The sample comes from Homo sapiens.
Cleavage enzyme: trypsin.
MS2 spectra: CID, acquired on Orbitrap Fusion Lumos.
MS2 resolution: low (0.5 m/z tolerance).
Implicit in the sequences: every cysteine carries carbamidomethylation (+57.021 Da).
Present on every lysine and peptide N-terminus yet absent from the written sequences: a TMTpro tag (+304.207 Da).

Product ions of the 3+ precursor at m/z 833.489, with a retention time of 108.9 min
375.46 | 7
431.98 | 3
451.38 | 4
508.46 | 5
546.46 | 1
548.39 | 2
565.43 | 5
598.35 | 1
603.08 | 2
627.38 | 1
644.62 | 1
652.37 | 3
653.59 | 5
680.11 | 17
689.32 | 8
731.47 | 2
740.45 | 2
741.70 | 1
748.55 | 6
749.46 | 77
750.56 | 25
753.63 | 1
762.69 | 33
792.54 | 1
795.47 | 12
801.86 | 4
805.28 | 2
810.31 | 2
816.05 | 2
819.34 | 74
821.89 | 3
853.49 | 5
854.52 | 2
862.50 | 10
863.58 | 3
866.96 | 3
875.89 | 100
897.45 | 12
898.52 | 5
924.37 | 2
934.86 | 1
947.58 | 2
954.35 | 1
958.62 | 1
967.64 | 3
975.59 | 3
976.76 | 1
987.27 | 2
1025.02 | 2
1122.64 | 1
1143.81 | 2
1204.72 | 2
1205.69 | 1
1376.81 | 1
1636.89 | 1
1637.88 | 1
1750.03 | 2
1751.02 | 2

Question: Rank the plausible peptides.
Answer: YTSQLPPLTAFILPSGGK - confident, 99%

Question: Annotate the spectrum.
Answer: y5²⁺ = 375.46, y6²⁺ = 431.98, y1 = 451.38, y2 = 508.46, y3 = 565.43, y4 = 652.37, b9²⁺ = 653.59, b10-H2O²⁺ = 680.11, b10²⁺ = 689.32, y5-H2O = 731.47, y5 = 749.46, y5 M+1 = 750.56, b11²⁺ = 762.69, b12²⁺ = 819.34, y6 = 862.50, y6 M+1 = 863.58, b13²⁺ = 875.89, b5 = 897.45, b5 M+1 = 898.52, b15²⁺ = 967.64, y7 = 975.59, y7 M+1 = 976.76, y8 = 1122.64, b8 = 1204.72, b8 M+1 = 1205.69, b10 = 1376.81, b12 = 1636.89, b12 M+1 = 1637.88, b13 = 1750.03, b13 M+1 = 1751.02

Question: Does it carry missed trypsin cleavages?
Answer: No.

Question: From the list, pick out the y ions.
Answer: y1, y2, y3, y4, y5, y6, y7 and y8.

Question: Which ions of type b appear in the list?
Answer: b5, b8, b9, b10, b11, b12, b13 and b15.